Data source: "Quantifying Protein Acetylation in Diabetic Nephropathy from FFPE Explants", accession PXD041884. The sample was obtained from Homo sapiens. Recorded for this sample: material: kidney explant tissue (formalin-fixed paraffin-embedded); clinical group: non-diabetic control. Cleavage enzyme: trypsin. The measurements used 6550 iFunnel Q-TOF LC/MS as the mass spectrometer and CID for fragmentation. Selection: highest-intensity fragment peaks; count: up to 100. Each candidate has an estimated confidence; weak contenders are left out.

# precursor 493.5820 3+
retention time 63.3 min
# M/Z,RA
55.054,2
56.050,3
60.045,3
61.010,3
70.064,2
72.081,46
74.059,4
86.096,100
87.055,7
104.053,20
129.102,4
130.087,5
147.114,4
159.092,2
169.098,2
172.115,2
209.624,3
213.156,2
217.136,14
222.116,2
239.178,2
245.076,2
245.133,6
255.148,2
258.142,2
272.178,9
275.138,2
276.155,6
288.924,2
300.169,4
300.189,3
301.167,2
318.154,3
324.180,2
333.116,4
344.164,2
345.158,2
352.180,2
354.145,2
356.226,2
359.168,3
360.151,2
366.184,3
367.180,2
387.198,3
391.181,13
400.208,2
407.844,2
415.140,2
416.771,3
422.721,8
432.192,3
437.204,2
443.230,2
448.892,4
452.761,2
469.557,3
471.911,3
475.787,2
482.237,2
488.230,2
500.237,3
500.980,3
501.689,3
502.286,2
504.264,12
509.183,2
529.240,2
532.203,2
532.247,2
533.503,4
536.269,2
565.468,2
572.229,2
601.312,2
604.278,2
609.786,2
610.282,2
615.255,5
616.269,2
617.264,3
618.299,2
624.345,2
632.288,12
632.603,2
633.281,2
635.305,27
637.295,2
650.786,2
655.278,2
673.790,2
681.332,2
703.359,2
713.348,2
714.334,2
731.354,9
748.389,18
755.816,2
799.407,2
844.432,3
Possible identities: {"WLSMNVLMLDEK": 0.99}
Mods: none; Formula: C66H107N15O19S2; Mass error: -4.6 ppm; Explained intensity: 70%; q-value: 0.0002; Source protein: Glycine amidinotransferase, mitochondrial (GATM, P50440); Residues: 357-368; Taxon: Homo sapiens; Order not fixed by the main ion series: W1-L2, M4-N5
Fragment ions: imm. S = 60.045, imm. V = 72.081, y1++ = 74.059, imm. L/I = 86.096, imm. N = 87.055, imm. M = 104.053, y1-H2O = 129.102, y1-NH3 = 130.087, y1 = 147.114, imm. W = 159.092, LM-CO internal = 217.136, DE internal = 245.076, LM internal = 245.133, y2-H2O = 258.142, a2 = 272.178, y2 = 276.155, b2 = 300.169, y5++ = 318.154, MNV internal = 345.158, y6-NH3++ = 366.184, b3 = 387.198, y3 = 391.181, SMNV internal = 432.192, b4-H2O = 500.237, y4 = 504.264, b5-NH3 = 615.255, b5 = 632.288, y5 = 635.305, a6 = 703.359, b6-H2O = 713.348, b6-NH3 = 714.334, b6 = 731.354, y6 = 748.389, b7 = 844.432